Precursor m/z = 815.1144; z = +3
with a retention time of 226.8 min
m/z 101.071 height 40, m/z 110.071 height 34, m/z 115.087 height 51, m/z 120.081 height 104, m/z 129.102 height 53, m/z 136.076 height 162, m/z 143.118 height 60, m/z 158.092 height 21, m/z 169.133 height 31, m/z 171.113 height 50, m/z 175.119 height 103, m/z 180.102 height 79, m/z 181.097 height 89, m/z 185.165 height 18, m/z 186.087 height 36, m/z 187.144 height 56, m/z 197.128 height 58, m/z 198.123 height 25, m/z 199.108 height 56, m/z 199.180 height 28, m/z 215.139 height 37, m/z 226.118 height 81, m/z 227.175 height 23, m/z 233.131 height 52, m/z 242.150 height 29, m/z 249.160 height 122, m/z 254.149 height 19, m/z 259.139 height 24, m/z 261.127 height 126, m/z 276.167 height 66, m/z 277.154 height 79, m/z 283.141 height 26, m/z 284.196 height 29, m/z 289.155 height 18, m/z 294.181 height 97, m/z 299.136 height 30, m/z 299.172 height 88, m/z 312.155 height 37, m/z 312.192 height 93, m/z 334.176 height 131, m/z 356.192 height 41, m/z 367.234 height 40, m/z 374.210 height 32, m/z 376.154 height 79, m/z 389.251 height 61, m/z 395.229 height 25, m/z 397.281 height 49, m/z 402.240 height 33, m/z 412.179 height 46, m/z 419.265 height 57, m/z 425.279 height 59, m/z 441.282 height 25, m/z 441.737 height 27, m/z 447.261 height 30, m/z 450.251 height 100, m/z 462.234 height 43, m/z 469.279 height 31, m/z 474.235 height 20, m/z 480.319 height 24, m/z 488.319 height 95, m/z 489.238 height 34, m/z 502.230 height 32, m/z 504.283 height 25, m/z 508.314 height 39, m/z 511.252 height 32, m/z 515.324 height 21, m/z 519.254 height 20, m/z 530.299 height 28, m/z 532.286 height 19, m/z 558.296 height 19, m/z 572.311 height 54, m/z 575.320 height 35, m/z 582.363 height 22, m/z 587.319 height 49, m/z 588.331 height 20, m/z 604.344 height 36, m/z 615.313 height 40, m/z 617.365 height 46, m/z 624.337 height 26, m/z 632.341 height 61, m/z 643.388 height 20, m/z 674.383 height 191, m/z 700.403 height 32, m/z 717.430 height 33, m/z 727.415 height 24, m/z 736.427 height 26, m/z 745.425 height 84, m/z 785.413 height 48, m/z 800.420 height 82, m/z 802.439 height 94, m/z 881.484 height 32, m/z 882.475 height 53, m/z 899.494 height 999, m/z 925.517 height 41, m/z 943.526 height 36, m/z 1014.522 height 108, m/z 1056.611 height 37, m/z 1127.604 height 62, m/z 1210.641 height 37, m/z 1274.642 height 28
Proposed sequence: LYGIQGIPTLIM[+15.9949]LDPQGEVITR
Probability: 99%
Calculated monoisotopic mass: 2442.3192 Da | Error: +0.9 ppm | Share of listed intensity explained: 79% | Neutral mass: 2442.321 Da | Stretches of unproven order: L1-Y2, P8-T9
Annotated peaks: 101.071 -> Q immonium | 136.076 -> Y immonium | 143.118 -> internal GI-CO | 158.092 -> y1-NH3 | 171.113 -> internal GI | 175.119 -> y1 | 181.097 -> internal PT-H2O | 186.087 -> internal QG | 187.144 -> internal TL-CO | 197.128 -> internal TL-H2O | 198.123 -> internal PQ-CO | 199.108 -> internal PT | 199.180 -> internal LI-CO | 215.139 -> internal TL | 226.118 -> internal PQ | 227.175 -> internal LI | 233.131 -> internal IM[+15.9949]-CO | 242.150 -> internal IQ | 249.160 -> a2 | 261.127 -> internal IM[+15.9949] | 276.167 -> y2 | 277.154 -> b2 | 283.141 -> internal PQG | 294.181 -> internal IPT-H2O | 299.172 -> internal GIQ | 312.192 -> internal IPT | 334.176 -> b3 | 356.192 -> internal GIQG | 374.210 -> internal LIM[+15.9949] | 376.154 -> internal M[+15.9949]LD | 389.251 -> y3 | 419.265 -> a4 | 425.279 -> internal IPTL | 441.737 -> y8-NH3^2 | 447.261 -> b4 | 450.251 -> y8^2 | 462.234 -> internal YGIQ | 488.319 -> y4 | 489.238 -> internal IM[+15.9949]LD | 511.252 -> internal PQGEV | 558.296 -> b5-NH3 | 572.311 -> internal PTLIM[+15.9949] | 575.320 -> b5 | 604.344 -> a6 | 615.313 -> b6-NH3 | 617.365 -> y5 | 624.337 -> internal PQGEVI | 632.341 -> b6 | 674.383 -> y6 | 717.430 -> a7 | 727.415 -> b7-H2O | 745.425 -> b7 | 785.413 -> y7-NH3 | 802.439 -> y7 | 881.484 -> y8-H2O | 882.475 -> y8-NH3 | 899.494 -> y8 | 925.517 -> b9-H2O | 943.526 -> b9 | 1014.522 -> y9 | 1056.611 -> b10 | 1127.604 -> y10 | 1210.641 -> y11-CH4SO | 1274.642 -> y11

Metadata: This sample is of Homo sapiens origin. The sample was digested using trypsin. Precursors were fragmented using HCD.